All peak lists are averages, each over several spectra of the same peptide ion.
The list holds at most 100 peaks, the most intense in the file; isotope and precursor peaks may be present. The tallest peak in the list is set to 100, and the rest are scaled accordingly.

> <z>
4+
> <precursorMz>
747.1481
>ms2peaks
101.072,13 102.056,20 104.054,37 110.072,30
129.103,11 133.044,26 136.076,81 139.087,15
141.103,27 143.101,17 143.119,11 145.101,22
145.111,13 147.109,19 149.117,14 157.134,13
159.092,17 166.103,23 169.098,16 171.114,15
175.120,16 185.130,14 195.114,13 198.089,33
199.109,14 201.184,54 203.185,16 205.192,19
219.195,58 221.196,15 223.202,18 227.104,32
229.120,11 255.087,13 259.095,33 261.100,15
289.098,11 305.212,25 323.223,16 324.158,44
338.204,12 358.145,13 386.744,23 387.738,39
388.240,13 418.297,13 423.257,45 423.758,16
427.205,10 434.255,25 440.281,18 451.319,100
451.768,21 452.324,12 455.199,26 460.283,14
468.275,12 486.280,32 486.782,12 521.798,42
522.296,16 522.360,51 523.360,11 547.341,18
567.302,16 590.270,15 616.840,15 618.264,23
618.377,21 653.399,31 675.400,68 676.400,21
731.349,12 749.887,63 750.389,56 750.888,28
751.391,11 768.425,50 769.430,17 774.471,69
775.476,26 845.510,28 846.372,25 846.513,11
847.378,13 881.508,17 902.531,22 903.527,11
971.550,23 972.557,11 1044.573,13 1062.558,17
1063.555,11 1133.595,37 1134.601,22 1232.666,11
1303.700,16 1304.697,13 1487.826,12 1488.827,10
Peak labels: y1 at 451.32, y2 at 522.36, y3 at 653.40, y4 at 768.43, y5 at 881.51, y6 at 1044.57, y10(2+) at 749.89, b1 at 434.26, b2 at 547.34, b3 at 618.38, b4 at 675.40, b5 at 774.47, b6 at 845.51, b7 at 902.53, b8 at 1062.56, b9 at 1133.60, b10 at 1232.67, b11 at 1303.70, b13 at 1487.83, int. AGC(+57.02) at 289.10, int. PPE at 324.16, int. PEM at 358.15, int. PPEM at 455.20, int. PPEMY at 618.26, int. PPEMYI at 731.35, Imm-E at 102.06, Imm-M at 104.05, Imm-C(cam) at 133.04, Imm-Y at 136.08, cleaved tag at 305.21, y1 isotope at 452.32, y2 isotope at 523.36, b4 isotope at 676.40, y10(2+) isotope at 750.39, y10(2+) 2nd isotope at 750.89, y10(2+) 3rd isotope at 751.39, y4 isotope at 769.43, b5 isotope at 775.48, b6 isotope at 846.51, b7 isotope at 903.53, b8 isotope at 1063.56, b9 isotope at 1134.60, b11 isotope at 1304.70, b13 isotope at 1488.83
Matches: {"(+304.21)-ELAGVAGC(+57.02)AVAIAPPEMYIDMAK(+304.21)": "99%"}
Formula: C118[13C]14H217N31[15N]2O38S3
Theoretical neutral mass: 2984.5635 Da
Share of listed intensity explained: 53%
Source protein: Triosephosphate isomerase (tpiA, P0A858)
Protein positions: 29-51
Stretches of unproven order: I12-A13, P14-M17

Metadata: The sample under study is from Escherichia coli. Fragmented using HCD.